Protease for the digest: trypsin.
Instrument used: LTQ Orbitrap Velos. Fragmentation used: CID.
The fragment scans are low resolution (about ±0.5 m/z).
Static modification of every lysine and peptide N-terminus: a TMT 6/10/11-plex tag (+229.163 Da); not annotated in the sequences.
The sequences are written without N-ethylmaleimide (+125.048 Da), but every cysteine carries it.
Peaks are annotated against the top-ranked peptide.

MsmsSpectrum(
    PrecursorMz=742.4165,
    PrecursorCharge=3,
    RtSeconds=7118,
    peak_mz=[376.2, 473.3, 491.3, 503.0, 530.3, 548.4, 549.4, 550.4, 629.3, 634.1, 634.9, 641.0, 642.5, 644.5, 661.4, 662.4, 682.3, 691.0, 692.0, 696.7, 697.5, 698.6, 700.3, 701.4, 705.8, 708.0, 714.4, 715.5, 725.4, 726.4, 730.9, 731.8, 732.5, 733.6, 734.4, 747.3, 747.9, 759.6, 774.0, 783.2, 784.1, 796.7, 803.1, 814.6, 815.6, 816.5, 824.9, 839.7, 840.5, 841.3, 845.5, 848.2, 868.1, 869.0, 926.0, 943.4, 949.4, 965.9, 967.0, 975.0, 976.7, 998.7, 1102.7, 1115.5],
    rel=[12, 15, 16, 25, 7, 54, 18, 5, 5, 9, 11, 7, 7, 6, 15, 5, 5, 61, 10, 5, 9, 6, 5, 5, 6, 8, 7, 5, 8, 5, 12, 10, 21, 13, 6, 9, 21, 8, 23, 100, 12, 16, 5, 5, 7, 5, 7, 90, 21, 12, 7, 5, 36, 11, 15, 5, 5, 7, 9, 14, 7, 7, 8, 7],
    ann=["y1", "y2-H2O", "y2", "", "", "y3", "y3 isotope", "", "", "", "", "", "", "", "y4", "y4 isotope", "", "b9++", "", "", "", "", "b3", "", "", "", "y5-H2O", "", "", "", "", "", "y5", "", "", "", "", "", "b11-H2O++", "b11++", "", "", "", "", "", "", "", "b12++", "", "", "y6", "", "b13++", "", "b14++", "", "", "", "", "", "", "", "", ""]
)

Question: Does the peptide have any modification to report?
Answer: Negative.

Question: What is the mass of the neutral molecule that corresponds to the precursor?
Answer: Take the m/z, subtract 1.00728, multiply what remains by 3, and you get 2224.228 Da.

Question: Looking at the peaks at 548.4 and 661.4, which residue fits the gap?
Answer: A gap of 113.0 fits leucine or isoleucine (L/I), residue mass 113.1.

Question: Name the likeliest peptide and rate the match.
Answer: {"CIEPELNNLIALGDK": "99%"}

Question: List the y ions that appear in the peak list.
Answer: y1, y2, y3, y4, y5 and y6.

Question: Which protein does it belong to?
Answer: Exocyst complex component 1 (Exoc1, Q8R3S6), residues 589 to 603.